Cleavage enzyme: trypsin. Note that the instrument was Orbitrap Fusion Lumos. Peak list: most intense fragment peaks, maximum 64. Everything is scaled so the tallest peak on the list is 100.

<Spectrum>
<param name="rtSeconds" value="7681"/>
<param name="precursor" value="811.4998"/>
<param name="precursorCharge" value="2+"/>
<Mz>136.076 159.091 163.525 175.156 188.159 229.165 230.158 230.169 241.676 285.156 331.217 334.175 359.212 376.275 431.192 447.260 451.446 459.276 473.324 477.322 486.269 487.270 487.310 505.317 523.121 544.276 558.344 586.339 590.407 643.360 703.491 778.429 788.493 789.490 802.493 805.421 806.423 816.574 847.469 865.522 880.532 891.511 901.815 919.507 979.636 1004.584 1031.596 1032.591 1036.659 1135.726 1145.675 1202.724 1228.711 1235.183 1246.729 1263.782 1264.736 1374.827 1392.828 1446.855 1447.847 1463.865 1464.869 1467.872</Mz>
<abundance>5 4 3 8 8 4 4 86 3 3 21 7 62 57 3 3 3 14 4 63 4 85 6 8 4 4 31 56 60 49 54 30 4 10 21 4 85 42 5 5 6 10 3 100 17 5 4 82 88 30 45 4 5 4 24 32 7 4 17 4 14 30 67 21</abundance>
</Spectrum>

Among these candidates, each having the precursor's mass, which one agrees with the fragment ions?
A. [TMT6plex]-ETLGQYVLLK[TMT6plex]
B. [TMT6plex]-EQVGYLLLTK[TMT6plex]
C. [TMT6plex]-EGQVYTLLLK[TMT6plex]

The answer is B. Matching the b and y ions to the spectrum gives 4 for A, 18 for B and 8 for C.

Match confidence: confident, 99%
Fragment assignments:
ion	m/z
b(6)	919.507
y(7)	1036.659
tag ion	230.169
b(5)	806.423
b(2)	487.270
b(7)	1032.591
y(2)	477.322
b(1)	359.212
y(3)	590.407
y(1)	376.275
b(3)	586.339
y(4)	703.491
b(4)	643.360
b(8)	1145.675
y(5)	816.574
y(9)	1263.782
a(3)	558.344
y(8)	1135.726
a(5)	778.429
b(9)	1246.729
prec-H2O++	802.493
a(1)	331.217
y(6)	979.636
a(2)	459.276
a(6)	891.511
int GYL	334.175
immonium Y	136.076
b(9)-H2O	1228.711
int GYLL	447.260
int QVG	285.156